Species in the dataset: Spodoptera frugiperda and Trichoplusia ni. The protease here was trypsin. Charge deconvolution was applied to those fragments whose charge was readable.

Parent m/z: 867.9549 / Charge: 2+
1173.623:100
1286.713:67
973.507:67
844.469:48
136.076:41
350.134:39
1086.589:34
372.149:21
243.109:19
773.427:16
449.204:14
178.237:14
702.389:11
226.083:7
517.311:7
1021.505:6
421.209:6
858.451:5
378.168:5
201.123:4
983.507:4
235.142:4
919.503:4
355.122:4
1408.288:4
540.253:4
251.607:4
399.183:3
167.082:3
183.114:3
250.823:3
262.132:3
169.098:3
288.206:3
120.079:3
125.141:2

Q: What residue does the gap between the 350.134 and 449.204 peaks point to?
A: They sit 99.070 apart, and that matches valine (V) (residue mass 99.068).

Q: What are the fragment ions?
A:
mz,ion
517.311,y4
702.389,y6 +NA
773.427,y7 +A
844.469,y8 +A
973.507,y9 +E
1086.589,y10 +L
1173.623,y11 +S
1286.713,y12 +L
350.134,b3 +ADY
449.204,b4 +V
421.209,a4
183.114,internal LS-H2O
201.123,internal LS
378.168,internal DYV
136.076,imm. Y

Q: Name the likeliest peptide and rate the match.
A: ADYVLSLEAANATLQR
Reliability: 99%

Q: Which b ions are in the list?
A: b3 and b4.

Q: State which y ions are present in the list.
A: y4, y6, y7, y8, y9, y10, y11 and y12.

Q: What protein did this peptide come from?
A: LOW QUALITY PROTEIN: rho GTPase-activating protein 4 (LOC118267469, A0A9R0EUL6, Spodoptera frugiperda), residues 243 to 258; it is shared, with other genes numbering 2.